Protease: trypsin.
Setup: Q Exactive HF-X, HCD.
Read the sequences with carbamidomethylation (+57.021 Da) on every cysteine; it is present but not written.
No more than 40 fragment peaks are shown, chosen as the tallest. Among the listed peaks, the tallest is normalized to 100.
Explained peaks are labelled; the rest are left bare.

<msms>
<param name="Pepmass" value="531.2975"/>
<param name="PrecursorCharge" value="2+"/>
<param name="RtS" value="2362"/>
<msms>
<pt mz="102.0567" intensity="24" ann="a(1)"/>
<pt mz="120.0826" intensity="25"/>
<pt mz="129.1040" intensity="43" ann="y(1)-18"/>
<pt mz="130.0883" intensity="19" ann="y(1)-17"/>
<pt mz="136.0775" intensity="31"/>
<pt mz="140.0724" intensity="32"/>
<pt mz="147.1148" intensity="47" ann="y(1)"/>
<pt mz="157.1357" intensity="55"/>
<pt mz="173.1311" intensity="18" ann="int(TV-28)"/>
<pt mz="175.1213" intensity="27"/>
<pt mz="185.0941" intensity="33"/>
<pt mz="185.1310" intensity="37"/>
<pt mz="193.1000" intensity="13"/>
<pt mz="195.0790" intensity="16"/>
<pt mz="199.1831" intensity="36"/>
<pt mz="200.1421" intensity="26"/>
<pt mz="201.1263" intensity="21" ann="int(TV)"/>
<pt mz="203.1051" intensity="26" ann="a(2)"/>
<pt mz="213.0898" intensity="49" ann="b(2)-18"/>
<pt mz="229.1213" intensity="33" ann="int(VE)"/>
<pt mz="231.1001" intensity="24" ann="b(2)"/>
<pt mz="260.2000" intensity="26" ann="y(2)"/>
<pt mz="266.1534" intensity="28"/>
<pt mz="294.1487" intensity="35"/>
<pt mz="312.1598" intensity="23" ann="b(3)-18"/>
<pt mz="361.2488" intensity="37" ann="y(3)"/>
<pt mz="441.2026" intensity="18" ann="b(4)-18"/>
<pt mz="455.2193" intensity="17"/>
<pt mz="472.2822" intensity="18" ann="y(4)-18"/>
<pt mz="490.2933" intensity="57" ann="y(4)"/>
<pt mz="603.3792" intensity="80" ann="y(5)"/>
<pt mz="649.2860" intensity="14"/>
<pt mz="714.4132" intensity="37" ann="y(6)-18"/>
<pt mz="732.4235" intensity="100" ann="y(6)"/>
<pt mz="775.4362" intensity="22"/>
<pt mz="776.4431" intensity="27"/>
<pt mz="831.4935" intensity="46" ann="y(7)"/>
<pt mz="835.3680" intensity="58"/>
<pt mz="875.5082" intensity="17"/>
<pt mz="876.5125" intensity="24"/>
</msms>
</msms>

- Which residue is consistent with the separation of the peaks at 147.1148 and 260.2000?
  The observed gap, 113.0852, agrees with the residue mass of leucine or isoleucine (L/I), 113.0841.

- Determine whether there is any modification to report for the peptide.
  None to report.

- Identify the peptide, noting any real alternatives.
  ETVEIETIK [confident, 99%]